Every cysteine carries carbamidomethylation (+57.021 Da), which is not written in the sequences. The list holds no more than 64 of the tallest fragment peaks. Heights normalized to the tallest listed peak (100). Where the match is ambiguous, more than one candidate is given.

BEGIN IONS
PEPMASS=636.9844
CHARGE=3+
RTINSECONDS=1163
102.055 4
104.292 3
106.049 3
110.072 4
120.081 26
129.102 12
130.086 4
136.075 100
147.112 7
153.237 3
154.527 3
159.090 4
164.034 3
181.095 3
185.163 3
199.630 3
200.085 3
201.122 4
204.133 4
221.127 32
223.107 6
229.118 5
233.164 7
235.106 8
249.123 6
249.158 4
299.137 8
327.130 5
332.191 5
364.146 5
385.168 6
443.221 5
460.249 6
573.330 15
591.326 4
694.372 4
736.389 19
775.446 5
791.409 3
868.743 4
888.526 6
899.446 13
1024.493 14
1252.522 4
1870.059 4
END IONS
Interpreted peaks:
147.112 → y1 +K
204.133 → y2 +G
332.191 → y3 +Q
460.249 → y4 +Q
573.330 → y5 +L
736.389 → y6 +Y
899.446 → y7 +Y
129.102 → y1-H2O
130.086 → y1-NH3
443.221 → y4-NH3
233.164 → a2
201.122 → internal DL-CO
229.118 → internal DL
299.137 → internal YY-CO
327.130 → internal YY
102.055 → imm E
120.081 → imm F
136.075 → imm Y
Best match: IFEQTDLYYYLQQGK (99%)
PTMs: none
Chemical formula: C90H129N19O27
Precursor mass error: +0.4 ppm
Explained intensity: 62%
Bonds covered: 7 of 14
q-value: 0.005
Protein: Uncharacterized protein DDB_G0279527 (DDB_G0279527, Q54WN8)
Protein positions: 1032-1046
Taxon: Dictyostelium discoideum
Order not fixed by the main ion series: I1-Y8

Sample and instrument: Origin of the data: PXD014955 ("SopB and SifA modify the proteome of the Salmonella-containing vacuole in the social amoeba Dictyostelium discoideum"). Species listed for the study: Dictyostelium discoideum and Salmonella enterica subsp. enterica serovar Typhimurium str. 14028S. Vacuole-enriched fractions run on NuPAGE 4-12% gel, each lane cut into 10 slices, reduced, alkylated, in-gel trypsin digestion, C18 desalting; nano-LC (EASY-nLC 1000, 15 cm C18, 30 min gradient) on Q Exactive Plus, DDA top-10 HCD. The sample: fraction: gel slice 3. The protease here was trypsin. Fragmentation: HCD.